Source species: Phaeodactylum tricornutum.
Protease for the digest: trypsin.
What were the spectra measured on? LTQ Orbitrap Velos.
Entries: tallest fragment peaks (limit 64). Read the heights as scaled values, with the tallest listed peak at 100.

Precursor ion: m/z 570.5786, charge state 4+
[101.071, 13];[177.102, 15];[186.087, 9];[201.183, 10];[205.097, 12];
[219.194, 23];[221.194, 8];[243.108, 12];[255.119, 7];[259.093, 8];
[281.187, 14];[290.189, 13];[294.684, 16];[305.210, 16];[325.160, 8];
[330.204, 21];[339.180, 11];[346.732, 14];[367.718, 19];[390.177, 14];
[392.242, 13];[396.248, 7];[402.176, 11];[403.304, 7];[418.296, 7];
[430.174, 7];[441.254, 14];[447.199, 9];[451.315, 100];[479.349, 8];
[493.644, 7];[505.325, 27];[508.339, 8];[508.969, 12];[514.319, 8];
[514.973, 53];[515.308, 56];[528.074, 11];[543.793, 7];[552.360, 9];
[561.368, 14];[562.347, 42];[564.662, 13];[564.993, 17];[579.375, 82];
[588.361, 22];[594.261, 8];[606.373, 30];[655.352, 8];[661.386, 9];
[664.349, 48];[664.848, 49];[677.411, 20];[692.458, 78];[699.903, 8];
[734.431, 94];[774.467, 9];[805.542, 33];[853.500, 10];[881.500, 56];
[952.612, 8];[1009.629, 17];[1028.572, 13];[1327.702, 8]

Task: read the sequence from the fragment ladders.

The precursor at m/z 570.5786, charge 4+, has a neutral mass of 2278.285 Da.

y series read C-terminus first; origin at water plus a proton (19.018):
y1 451.315: +432.297 = K(+304.21)
y2 579.375: +128.060 = Q
y3 692.458: +113.083 = L/I
y4 805.542: +113.084 = L/I
y5 952.612: +147.070 = F
y6 1009.629: +57.017 = G
The whole peptide (MH+) lies 1269.66 above the last y ion, matching an open gap

b fragments, read from the N-terminus, starting with one proton (1.007):
b1 392.242: +391.235 = S with the terminal +304.21
b2 505.325: +113.083 = L/I
b3 606.373: +101.048 = T
b4 677.411: +71.038 = A
b5 734.431: +57.020 = G
b6 881.500: +147.069 = F
b7 1028.572: +147.072 = F
b 1327.702: +299.130 = an open gap

Joining the ladders at b 1028.572 and y 1009.629: 242.10 = a gap that may be N + Q (this step gives no order)

Partial sequence: [+304.2054]-SLTAGFF[gap 242.10]GFLLQK[+304.2054]. Each L may be isoleucine.

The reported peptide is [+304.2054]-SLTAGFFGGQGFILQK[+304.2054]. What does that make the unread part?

GGQ accounts for the 242.10 gap (calc. 242.102).
Calculated mass 2278.294 Da; observed 2278.285 Da.

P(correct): 0.99
Peak identities: y1 at 451.315, y2 at 579.375, y2²⁺ at 290.189, y3 at 692.458, y3²⁺ at 346.732, y4 at 805.542, y5 at 952.612, y6 at 1009.629, y10²⁺ at 699.903, b1 at 392.242, b2 at 505.325, b3 at 606.373, b4 at 677.411, b5 at 734.431, b6 at 881.500, b7 at 1028.572, b11 at 1327.702, y2-H2O at 561.368, y2-NH3 at 562.347, b3-H2O at 588.361, a6 at 853.500, GF-CO internal at 177.102, GQ internal at 186.087, GF internal at 205.097, GGQ internal at 243.108, FGGQ internal at 390.177, Imm-Q at 101.071, cleaved tag at 305.210